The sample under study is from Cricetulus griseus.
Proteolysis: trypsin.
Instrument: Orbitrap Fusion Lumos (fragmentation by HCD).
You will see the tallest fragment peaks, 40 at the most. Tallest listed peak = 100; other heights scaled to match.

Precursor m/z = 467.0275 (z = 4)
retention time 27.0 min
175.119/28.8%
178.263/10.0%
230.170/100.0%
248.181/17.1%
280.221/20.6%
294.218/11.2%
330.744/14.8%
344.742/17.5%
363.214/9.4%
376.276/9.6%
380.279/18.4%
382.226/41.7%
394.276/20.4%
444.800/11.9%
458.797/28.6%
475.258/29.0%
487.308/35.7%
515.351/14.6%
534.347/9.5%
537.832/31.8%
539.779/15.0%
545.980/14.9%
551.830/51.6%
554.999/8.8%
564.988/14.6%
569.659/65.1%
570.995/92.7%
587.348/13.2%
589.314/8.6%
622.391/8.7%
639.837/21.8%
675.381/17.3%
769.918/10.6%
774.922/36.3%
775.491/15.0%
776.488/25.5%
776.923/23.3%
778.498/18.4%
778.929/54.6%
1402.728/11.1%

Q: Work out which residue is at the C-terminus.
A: R (arginine).

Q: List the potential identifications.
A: (tmt)-K(tmt)TVEGEAC(cam)K(tmt)R, 0.99

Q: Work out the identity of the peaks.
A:
175.119  y1
230.170  cleaved tag
294.218  b1(2+)
344.742  b2(2+)
382.226  y4(2+)
394.276  b3(2+)
458.797  b4(2+)
475.258  y6(2+)
487.308  b5(2+)
515.351  y2-17
539.779  y7(2+)
551.830  b6(2+)
587.348  b7(2+)
589.314  y8(2+)
639.837  y9(2+)
675.381  y3-17

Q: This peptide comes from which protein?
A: peptidylprolyl isomerase (H671_1g3255, A0A061II56), residues 457 to 466; number of other genes with the same peptide: 1.

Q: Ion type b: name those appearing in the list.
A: b1, b2, b3, b4, b5, b6 and b7.

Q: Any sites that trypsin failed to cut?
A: No cut occurred after K1 and K9, so the count is 2.